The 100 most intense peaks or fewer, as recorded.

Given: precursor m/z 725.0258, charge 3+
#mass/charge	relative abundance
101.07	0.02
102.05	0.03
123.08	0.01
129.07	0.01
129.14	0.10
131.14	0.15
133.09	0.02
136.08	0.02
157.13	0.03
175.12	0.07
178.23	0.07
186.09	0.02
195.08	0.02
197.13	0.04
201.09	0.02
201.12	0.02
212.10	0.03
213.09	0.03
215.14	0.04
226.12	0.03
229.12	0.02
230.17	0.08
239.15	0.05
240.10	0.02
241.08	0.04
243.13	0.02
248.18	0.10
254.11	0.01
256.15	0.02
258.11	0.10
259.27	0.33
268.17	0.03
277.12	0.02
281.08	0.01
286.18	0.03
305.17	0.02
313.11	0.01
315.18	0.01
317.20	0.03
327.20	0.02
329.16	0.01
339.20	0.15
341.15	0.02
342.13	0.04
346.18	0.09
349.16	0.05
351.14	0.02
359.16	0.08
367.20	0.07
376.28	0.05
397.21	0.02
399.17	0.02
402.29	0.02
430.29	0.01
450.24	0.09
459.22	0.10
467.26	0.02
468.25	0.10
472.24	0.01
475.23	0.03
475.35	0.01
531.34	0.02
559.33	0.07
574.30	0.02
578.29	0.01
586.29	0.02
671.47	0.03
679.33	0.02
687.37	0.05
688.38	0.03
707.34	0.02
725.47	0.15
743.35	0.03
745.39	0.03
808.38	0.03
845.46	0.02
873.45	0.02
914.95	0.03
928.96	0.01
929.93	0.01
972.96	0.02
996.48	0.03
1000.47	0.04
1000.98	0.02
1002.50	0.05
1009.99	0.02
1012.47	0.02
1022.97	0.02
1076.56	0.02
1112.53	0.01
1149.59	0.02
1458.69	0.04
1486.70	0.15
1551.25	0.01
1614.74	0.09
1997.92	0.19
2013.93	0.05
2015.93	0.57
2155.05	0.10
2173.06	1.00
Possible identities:
- (+229.16)-SLEEGQEVSFEIVEGNR plus a sodium ion in place of a proton (+21.982 Da), site not determined | 40%
Observed mass: 2172.056 Da
Peak labels: 101.07: immonium Q | 102.05: immonium E | 129.14: tag reporter | 131.14: tag reporter | 175.12: y1 | 230.17: intact tag | 317.20: b1 | 329.16: y3-NH3 | 346.18: y3 | 402.29: a2 | 430.29: b2 | 475.23: y4 | 559.33: b3 | 574.30: y5 | 687.37: y6 | 688.38: y6 M+1 | 743.35: y13^2 | 745.39: b5 | 845.46: a6 | 873.45: b6 | 1149.59: y10 | 1458.69: a11 | 1486.70: b11 | 1614.74: y14 | 2173.06: precursor

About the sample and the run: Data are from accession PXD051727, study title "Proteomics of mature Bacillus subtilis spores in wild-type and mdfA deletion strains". Origin (species): Bacillus subtilis PY79. Digestion protease: trypsin. These spectra were measured on Orbitrap Fusion.